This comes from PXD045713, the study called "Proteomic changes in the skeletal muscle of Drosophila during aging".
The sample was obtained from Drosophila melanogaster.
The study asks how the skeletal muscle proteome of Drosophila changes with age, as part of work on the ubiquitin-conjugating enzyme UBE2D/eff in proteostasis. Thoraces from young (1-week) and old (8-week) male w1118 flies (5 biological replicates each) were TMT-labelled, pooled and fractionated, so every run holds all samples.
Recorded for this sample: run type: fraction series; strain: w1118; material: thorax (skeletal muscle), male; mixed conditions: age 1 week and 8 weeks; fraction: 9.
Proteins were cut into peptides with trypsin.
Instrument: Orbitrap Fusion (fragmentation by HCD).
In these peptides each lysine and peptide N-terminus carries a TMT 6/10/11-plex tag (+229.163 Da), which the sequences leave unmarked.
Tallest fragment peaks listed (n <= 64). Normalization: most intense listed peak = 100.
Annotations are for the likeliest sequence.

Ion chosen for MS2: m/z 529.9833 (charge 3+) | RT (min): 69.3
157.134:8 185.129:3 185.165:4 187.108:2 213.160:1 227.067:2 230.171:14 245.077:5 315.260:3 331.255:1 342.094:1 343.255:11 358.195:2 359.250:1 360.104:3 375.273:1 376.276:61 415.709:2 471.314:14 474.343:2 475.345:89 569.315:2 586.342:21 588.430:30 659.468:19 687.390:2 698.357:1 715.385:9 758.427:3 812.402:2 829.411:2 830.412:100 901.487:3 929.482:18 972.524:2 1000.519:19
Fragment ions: y1 at 376.28, y2 at 475.35, y3 at 588.43, y4 at 659.47, b1 at 343.26, b2 at 471.31, b3 at 586.34, b4 at 715.39, b5 at 830.41, b6 at 929.48, b7 at 1000.52, y1-NH3 at 359.25, b3-NH3 at 569.32, b4-NH3 at 698.36, b5-H2O at 812.40, a1 at 315.26, a4 at 687.39, a6 at 901.49, a7 at 972.52, int AI-CO at 157.13, int AI at 185.13, int IV-CO at 185.17, int IV at 213.16, int DE-H2O at 227.07, int DE at 245.08, int DED-H2O at 342.09, int DED at 360.10, whole tag at 230.17
Likeliest peptide: LQDEDVAIVK
ID confidence: 0.99
Formula: C65[13C]8H124N14[15N]2O22
Calculated monoisotopic mass: 1586.9285 Da
Precursor mass error: -0.3 ppm
Explained intensity: 97%
Observed mass: 1586.928 Da
Order taken from the database: none